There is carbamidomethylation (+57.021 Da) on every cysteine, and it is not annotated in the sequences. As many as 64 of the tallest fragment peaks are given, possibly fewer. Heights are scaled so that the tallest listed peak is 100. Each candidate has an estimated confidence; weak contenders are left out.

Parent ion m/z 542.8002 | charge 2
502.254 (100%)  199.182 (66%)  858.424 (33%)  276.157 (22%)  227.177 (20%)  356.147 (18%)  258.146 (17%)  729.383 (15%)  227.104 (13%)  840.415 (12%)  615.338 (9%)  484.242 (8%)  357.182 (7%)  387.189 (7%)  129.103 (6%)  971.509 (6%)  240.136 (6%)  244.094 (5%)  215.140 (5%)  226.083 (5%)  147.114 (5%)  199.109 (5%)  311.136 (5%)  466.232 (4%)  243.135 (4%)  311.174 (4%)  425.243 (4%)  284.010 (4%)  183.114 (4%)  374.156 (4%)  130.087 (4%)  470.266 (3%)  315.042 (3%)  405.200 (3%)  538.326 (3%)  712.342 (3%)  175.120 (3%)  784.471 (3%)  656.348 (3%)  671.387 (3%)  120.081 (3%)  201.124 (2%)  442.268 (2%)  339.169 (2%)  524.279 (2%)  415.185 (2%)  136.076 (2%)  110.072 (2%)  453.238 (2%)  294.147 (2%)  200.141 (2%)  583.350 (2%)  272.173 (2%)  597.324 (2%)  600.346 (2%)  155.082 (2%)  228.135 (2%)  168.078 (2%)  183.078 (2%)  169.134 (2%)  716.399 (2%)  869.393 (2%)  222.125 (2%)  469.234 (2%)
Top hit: LLENIPEEK
Match confidence: very strong, 99%
Modified residues: none | Molecular formula: C48H81N11O17 | Theoretical neutral mass: 1083.5812 Da | Mass error: +4.3 ppm | Matched intensity: 81% | Bonds covered: 8 of 8 | Taxon: Homo sapiens | Measured neutral mass: 1083.586 Da | Order not fixed by the main ion series: none
Fragment ions: y1-18 (129.103), y1-17 (130.087), y1 (147.114), PE-28 internal (199.109), a2 (199.182), NI-28 internal (200.141), LE-28 internal (215.140), EN-18 internal (226.083), PE internal (227.104), b2 (227.177), NI internal (228.135), LE internal (243.135), EN internal (244.094), y2-18 (258.146), y2 (276.157), PEE internal (356.147), y3-18 (387.189), y3 (405.200), a4 (442.268), b4-17 (453.238), IPEE internal (469.234), b4 (470.266), y4-18 (484.242), y4 (502.254), b5 (583.350), y5-18 (597.324), y5 (615.338), y6 (729.383), y7-18 (840.415), y7 (858.424), y8 (971.509)

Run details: Organism(s): Homo sapiens. Fragmentation = HCD.